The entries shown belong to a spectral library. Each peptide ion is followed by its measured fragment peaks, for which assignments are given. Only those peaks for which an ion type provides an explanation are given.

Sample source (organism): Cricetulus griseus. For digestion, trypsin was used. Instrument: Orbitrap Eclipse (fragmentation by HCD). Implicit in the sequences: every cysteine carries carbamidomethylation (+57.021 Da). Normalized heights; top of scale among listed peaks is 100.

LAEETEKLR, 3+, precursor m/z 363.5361
157.1331 28 <a2> | 173.0917 43 <internal-AE-CO> | 175.1188 38 <y1> | 185.1277 10 <b2> | 201.0859 37 <internal-AE> |
203.1010 7 <internal-ET-CO> | 213.0867 7 <internal-ET-H2O> | 231.0967 14 <internal-ET> | 241.0819 10 <internal-EE-H2O> | 259.0916 7 <internal-EE> |
288.2036 22 <y2> | 323.6978 13 <y5^2> | 379.2129 25 <y6-H2O^2> | 388.2203 19 <y6^2> | 416.2990 25 <y3> |
443.7347 69 <y7-H2O^2> | 452.7407 43 <y7^2> | 479.2498 8 <y8-H2O^2> | 488.2584 100 <y8^2> | 545.3430 20 <y4> |
628.3779 11 <y5-H2O> | 646.3822 37 <y5> | 775.4272 49 <y6>
Estimated confidence: 99%

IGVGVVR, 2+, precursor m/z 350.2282
86.0962 100 <imm(L/I)> | 129.1019 14 <internal-GV-CO> | 143.1175 6 <a2> | 157.0968 2 <internal-GV> | 171.1124 10 <b2> |
175.1186 16 <y1> | 265.1772 2 <y5^2> | 274.1888 2 <y2> | 430.2759 19 <y4> | 529.3435 13 <y5> |
586.3663 43 <y6>
Estimated confidence: 95%